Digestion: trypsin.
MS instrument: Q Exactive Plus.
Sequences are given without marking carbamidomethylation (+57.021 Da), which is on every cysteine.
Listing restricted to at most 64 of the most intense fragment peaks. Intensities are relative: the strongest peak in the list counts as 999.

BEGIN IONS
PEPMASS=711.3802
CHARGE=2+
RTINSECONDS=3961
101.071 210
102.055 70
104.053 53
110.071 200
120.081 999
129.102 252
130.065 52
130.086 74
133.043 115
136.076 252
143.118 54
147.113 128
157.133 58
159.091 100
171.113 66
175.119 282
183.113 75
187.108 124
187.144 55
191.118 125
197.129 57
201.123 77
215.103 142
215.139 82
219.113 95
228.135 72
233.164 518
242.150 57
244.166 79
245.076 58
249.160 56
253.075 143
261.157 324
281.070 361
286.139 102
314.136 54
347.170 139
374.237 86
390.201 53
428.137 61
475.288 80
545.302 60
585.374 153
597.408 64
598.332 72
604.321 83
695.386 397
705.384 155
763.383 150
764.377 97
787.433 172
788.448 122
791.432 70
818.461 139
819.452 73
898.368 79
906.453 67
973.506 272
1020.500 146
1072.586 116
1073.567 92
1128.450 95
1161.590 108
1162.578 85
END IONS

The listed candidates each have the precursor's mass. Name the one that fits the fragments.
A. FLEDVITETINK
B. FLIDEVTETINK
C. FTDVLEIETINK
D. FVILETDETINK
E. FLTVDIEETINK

A. The b and y ions that match come to 9 for A, 7 for B, 6 for C, 6 for D and 6 for E.

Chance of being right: 99%
Ion assignments:
imm(E)	102.055
imm(F)	120.081
y1-H2O	129.102
y1-NH3	130.086
y1	147.113
a2	233.164
b2	261.157
y3	374.237
b3	390.201
y4	475.288
y5	604.321
y6	705.384
y7	818.461
b10	1161.590